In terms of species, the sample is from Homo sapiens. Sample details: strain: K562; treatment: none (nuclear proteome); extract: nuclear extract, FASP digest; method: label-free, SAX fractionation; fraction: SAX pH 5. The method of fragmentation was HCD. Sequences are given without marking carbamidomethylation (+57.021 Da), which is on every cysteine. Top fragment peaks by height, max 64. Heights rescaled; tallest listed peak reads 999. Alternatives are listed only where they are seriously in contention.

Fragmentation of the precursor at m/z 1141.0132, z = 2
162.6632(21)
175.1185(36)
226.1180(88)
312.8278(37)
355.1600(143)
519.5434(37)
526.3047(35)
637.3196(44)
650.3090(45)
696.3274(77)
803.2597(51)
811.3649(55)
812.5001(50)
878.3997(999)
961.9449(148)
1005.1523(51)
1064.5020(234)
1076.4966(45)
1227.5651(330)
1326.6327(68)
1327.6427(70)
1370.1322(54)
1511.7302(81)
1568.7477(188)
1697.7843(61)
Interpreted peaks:
| m/z | ion |
|---|---|
| 175.12 | y1 |
| 650.31 | y6 |
| 878.40 | y8 |
| 1064.50 | y10 |
| 1227.57 | y11 |
| 1326.63 | y12 |
| 1568.75 | y15 |
| 1697.78 | y16 |
| 961.94 | y18^2+ |
| 226.12 | PQ internal |
| 355.16 | PQE internal |
| 1327.64 | y12 isotope |
Proposed peptide: GWDPQEGGQVYSVPMGGMMVR, 0.99
Formula: C98H149N27O30S3 | Bonds covered: 9 of 20 | Protein match: Proteasome subunit beta type-6 (PSMB6, P28072) | Residues: 136-156 | Protein's organism: Homo sapiens | Order not shown by the fragments: G1-D3, P4-Q5, G7-Q9, S12-V13, P14-M15, G16-V20